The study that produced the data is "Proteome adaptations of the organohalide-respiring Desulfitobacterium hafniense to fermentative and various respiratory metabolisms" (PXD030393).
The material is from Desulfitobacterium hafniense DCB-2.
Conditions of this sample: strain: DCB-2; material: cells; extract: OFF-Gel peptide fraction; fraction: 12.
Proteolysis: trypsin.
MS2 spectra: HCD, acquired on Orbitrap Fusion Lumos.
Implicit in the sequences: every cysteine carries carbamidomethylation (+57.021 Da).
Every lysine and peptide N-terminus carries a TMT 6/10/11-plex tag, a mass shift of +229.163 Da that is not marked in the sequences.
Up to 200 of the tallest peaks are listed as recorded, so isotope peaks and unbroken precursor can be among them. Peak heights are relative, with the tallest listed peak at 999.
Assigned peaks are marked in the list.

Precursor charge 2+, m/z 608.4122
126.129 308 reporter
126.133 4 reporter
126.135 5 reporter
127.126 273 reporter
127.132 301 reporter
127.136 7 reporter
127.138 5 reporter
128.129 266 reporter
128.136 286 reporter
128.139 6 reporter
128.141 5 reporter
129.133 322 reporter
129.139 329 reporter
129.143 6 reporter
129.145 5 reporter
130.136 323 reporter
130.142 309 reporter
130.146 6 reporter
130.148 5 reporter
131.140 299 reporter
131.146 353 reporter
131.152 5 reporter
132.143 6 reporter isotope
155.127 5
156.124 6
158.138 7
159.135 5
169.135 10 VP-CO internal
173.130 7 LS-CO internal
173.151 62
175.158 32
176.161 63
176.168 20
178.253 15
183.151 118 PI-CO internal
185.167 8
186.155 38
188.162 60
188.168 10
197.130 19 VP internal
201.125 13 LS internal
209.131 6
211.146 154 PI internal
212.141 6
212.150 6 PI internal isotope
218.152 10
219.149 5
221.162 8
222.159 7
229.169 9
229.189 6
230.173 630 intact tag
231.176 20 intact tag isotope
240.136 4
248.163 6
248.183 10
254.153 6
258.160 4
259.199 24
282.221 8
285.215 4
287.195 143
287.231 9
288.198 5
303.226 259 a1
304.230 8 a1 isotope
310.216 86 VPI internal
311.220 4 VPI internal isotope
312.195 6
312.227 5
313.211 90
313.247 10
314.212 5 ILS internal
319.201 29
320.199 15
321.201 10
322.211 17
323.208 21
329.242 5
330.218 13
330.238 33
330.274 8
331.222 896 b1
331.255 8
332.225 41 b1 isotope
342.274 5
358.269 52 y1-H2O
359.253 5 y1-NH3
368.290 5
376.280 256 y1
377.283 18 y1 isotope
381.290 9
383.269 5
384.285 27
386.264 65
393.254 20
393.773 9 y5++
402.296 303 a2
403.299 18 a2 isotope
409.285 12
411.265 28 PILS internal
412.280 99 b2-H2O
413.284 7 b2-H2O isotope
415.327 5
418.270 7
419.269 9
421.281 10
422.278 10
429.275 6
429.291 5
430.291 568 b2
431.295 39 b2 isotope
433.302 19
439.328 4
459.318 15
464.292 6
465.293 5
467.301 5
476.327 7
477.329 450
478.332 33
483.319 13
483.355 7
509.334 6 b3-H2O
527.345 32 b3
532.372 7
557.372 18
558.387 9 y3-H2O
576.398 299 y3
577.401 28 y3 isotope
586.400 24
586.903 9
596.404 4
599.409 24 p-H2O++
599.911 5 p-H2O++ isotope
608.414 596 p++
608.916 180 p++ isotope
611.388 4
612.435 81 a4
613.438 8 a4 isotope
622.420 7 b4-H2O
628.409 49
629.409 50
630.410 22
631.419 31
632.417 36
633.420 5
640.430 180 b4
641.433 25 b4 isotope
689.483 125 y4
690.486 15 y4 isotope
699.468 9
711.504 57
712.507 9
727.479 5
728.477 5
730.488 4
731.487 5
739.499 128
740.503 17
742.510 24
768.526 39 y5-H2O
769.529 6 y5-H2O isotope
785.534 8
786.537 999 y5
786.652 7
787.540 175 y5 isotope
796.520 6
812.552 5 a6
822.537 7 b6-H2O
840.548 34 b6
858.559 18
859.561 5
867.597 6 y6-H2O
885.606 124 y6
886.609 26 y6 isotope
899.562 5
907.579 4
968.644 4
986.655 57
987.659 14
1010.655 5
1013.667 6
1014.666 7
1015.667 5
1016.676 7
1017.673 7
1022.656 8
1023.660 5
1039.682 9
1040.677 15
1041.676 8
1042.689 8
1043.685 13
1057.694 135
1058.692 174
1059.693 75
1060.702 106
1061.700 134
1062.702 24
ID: TVPILSK
Confidence: 90%
PTMs: only the fixed ones | Calculated monoisotopic mass: 1214.8004 Da | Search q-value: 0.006 | Protein match: Carbamoyl phosphate synthase large chain (carB, B8G1G9) | Protein positions: 840-846 | Species: Desulfitobacterium hafniense | Neutral mass: 1214.810 Da